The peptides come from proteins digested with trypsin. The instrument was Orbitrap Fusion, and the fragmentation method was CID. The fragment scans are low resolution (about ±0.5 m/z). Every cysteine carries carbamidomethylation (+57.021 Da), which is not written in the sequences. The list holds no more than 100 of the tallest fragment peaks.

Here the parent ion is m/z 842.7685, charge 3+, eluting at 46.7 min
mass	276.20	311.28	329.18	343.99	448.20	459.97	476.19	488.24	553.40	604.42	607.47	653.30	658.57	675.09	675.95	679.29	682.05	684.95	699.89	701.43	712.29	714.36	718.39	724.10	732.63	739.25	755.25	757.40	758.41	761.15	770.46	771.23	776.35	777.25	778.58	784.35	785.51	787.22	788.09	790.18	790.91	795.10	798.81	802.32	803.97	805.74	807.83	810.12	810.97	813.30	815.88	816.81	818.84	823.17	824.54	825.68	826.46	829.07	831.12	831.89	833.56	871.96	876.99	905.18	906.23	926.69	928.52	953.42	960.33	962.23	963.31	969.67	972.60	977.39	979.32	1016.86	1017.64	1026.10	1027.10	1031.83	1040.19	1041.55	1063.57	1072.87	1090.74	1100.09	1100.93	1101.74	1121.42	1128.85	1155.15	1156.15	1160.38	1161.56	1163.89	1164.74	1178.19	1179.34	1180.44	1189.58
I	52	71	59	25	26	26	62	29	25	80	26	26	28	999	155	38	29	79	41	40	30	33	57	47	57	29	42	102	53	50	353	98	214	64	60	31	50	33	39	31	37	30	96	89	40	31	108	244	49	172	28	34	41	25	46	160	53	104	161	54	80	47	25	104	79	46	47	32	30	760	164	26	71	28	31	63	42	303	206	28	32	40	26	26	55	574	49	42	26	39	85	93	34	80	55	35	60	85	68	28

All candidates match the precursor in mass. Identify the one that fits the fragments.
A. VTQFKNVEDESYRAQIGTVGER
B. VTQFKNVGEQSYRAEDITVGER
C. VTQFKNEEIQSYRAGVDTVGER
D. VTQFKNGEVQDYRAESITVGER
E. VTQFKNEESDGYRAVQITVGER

Answer: E (VTQFKNEESDGYRAVQITVGER). The counts of b and y ions that match are 11 for A, 11 for B, 13 for C, 12 for D and 21 for E.

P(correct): 99%
Identified fragments: y7 = 802.32; y9 = 972.60; y12²⁺ = 675.09; y16²⁺ = 905.18; y17²⁺ = 962.23; y18²⁺ = 1026.10; y21³⁺ = 810.12; b3 = 329.18; b4 = 476.19; b5 = 604.42; b6 = 718.39; b9 = 1063.57; b14²⁺ = 813.30; b10-NH3 = 1161.56; y14²⁺ or y20³⁺ = 776.35